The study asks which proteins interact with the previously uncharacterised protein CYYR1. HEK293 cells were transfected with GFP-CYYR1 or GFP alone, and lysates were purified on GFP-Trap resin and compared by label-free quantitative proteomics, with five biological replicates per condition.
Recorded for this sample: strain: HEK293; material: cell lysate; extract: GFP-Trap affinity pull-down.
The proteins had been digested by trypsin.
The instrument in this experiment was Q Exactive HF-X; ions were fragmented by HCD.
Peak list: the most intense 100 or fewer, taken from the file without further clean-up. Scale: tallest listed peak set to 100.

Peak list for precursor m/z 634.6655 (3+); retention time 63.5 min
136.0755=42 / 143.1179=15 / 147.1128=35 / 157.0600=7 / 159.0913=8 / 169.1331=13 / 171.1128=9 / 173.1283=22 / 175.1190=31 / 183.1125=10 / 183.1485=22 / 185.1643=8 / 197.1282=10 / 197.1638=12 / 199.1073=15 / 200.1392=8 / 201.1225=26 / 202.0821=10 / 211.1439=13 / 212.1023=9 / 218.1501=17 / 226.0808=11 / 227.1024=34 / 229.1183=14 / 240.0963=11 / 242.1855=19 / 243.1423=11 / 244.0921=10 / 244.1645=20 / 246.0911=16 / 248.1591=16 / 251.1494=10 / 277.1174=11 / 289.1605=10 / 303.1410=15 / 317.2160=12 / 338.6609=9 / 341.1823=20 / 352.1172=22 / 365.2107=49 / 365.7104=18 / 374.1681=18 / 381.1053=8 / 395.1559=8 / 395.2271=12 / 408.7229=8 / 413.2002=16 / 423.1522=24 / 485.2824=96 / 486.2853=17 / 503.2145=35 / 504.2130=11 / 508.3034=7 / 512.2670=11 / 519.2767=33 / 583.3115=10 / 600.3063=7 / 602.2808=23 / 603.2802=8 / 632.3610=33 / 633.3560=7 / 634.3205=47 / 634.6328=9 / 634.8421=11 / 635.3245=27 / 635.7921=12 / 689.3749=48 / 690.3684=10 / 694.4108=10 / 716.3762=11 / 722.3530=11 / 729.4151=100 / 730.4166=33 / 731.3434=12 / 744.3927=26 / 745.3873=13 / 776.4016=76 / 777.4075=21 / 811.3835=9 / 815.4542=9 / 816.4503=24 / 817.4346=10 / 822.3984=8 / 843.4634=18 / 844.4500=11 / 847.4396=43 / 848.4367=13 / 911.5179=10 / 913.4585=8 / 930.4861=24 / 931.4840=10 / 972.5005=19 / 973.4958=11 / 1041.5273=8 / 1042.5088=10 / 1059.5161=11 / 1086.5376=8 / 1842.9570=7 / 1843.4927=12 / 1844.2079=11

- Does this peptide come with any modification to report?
  No, none to report.

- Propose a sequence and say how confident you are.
  KIPEFEVENSPLSDVAK (confidence 0.99)

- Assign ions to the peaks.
  147.1128,y1
218.1501,y2
317.2160,y3
519.2767,y5
632.3610,y6
729.4151,y7
365.2107,y7++
816.4503,y8
408.7229,y8++
930.4861,y9
1059.5161,y10
242.1855,b2
744.3927,b6
843.4634,b7
972.5005,b8
1086.5376,b9
200.1392,y2-H2O
201.1225,y2-NH3
913.4585,y9-NH3
1041.5273,y10-H2O
1042.5088,y10-NH3
822.3984,y15-NH3++
374.1681,internal PEF
413.2002,internal PLSD
503.2145,internal PEFE
512.2670,internal PLSDV
583.3115,internal PLSDVA
602.2808,internal PEFEV
365.7104,y7++ M+1
504.2130,internal PEFE M+1
603.2802,internal PEFEV M+1
730.4166,y7 M+1
931.4840,y9 M+1
973.4958,b8 M+1

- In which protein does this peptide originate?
  HAUS augmin-like complex subunit 6 (HAUS6, Q7Z4H7), residues 498 to 514.